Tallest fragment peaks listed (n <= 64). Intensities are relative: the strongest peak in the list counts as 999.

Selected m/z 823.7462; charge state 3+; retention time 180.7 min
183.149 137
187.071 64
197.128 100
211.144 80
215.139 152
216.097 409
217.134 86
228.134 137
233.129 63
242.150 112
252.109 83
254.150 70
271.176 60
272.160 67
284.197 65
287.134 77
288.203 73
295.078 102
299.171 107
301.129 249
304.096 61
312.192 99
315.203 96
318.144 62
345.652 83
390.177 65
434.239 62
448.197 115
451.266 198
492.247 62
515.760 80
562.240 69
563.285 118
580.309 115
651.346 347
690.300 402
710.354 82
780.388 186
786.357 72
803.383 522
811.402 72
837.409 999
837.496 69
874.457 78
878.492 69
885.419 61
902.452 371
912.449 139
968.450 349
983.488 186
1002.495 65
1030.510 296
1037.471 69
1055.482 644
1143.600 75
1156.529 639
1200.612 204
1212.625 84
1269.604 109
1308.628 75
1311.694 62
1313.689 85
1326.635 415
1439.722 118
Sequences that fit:
- YHFNQLVQLGLTSMGEAEYLR: 0.99
Theoretical neutral mass: 2468.2158 Da
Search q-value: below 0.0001
Protein: Aminoglycoside phosphotransferase domain-containing protein (CT2055, Q8KAU7)
Measured neutral mass: 2468.217 Da
Fragment annotation:
183.149 137 unknown
187.071 64 internal GE
197.128 100 internal LT-H2O
211.144 80 unknown
215.139 152 internal LT
216.097 409 unknown
217.134 86 unknown
228.134 137 internal VQ
233.129 63 unknown
242.150 112 internal QL
252.109 83 unknown
254.150 70 internal GLT-H2O
271.176 60 y2-NH3
272.160 67 internal GLT
284.197 65 internal LGL
287.134 77 unknown
288.203 73 y2
295.078 102 unknown
299.171 107 internal QLG
301.129 249 b2
304.096 61 unknown
312.192 99 unknown
315.203 96 unknown
318.144 62 unknown
345.652 83 b5 2+
390.177 65 internal FNQ
434.239 62 y3-NH3
448.197 115 b3
451.266 198 y3
492.247 62 unknown
515.760 80 b8 2+
562.240 69 b4
563.285 118 y4-NH3
580.309 115 y4
651.346 347 y5
690.300 402 b5
710.354 82 unknown
780.388 186 y6
786.357 72 b6-NH3
803.383 522 b6
811.402 72 unknown
837.409 999 y7
837.496 69 unknown
874.457 78 a7
878.492 69 unknown
885.419 61 b7-NH3
902.452 371 b7
912.449 139 unknown
968.450 349 y8
983.488 186 unknown
1002.495 65 unknown
1030.510 296 b8
1037.471 69 y9-H2O
1055.482 644 y9
1143.600 75 b9
1156.529 639 y10
1200.612 204 b10
1212.625 84 unknown
1269.604 109 y11
1308.628 75 y12-H2O
1311.694 62 unknown
1313.689 85 b11
1326.635 415 y12
1439.722 118 y13

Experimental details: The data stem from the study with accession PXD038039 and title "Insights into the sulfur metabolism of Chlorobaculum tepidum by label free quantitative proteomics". Sample source (organism): Chlorobaculum tepidum TLS. Sample details: material: whole cell lysate; time: 40 hours post incubation. The digesting enzyme was trypsin. Fragmentation used: HCD.